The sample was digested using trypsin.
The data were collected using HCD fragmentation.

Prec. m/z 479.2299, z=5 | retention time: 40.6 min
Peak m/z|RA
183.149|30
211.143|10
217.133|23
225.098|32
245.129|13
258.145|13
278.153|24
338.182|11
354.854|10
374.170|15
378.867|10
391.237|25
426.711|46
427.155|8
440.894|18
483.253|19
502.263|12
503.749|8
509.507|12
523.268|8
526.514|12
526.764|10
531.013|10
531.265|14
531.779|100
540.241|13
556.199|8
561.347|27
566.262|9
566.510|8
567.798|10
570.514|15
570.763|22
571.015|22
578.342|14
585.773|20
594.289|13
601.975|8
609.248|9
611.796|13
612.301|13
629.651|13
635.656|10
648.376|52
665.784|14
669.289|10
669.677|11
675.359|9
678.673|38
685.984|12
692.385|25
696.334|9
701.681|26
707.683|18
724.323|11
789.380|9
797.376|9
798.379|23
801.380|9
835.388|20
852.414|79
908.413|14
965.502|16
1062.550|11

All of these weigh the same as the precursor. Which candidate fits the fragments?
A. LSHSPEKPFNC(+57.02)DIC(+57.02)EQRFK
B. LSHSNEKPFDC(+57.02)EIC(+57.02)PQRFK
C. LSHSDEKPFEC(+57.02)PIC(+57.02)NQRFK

C - LSHSDEKPFEC(+57.02)PIC(+57.02)NQRFK. Matched b and y fragment ions: 2 for A, 2 for B and 17 for C.

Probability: 99%
Matched peaks: 183.149 (internal PI-CO); 211.143 (internal PI); 217.133 (y3-NH3²⁺); 225.098 (internal SH); 245.129 (internal PF); 258.145 (internal EK); 338.182 (b3); 354.854 (y8³⁺); 374.170 (internal PFE); 426.711 (y6²⁺); 427.155 (internal SHSD); 483.253 (y7²⁺); 502.263 (internal EKPF); 523.268 (y8-NH3²⁺); 531.779 (y8²⁺); 540.241 (b5); 578.342 (y4); 585.773 (b10²⁺); 611.796 (y9²⁺); 612.301 (y9²⁺+i); 665.784 (b11²⁺); 669.289 (b6); 675.359 (y5-NH3); 692.385 (y5); 789.380 (y12-H2O²⁺); 797.376 (b7); 798.379 (y12²⁺); 835.388 (y6-NH3); 852.414 (y6); 965.502 (y7); 1062.550 (y8)